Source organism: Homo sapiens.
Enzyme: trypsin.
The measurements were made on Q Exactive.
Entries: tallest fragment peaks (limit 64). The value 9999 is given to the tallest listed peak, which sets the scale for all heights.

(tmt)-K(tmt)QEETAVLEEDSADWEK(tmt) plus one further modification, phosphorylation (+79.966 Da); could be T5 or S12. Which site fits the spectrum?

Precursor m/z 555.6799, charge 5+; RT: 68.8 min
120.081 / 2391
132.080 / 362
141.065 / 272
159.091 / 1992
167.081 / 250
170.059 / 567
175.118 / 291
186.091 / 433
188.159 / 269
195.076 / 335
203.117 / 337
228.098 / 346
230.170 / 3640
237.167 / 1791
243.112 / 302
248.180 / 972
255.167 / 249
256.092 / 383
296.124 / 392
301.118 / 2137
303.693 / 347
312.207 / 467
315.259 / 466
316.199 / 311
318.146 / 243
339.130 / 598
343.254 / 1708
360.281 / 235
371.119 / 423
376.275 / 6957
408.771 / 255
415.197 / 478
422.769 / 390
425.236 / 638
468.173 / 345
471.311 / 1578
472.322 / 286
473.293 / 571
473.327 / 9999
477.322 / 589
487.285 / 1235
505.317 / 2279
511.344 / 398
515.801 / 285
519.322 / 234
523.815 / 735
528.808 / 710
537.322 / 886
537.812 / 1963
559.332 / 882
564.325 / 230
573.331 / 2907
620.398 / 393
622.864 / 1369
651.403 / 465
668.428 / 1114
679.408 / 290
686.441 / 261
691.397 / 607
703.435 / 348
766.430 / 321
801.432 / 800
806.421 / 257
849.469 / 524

The signal assigned to b(5)(2+) at 537.812, b(6)(2+) at 573.331 and b(7)(2+) at 622.864 is compatible with S12 and not with T5. The modification is located at S12, i.e. (tmt)-K(tmt)QEETAVLEEDS(ph)ADWEK(tmt).

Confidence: secure, 99%
Assignments: 376.275 -> y(1), 230.170 -> cleaved tag, 573.331 -> b(6)(2+), 505.317 -> y(2), 159.091 -> imm(W), 537.812 -> b(5)(2+), 622.864 -> b(7)(2+), 487.285 -> b(4)(2+), 528.808 -> b(5)-18(2+), 691.397 -> y(3), 422.769 -> b(3)(2+), 679.408 -> b(8)(2+), 806.421 -> y(4), 564.325 -> b(6)-18(2+)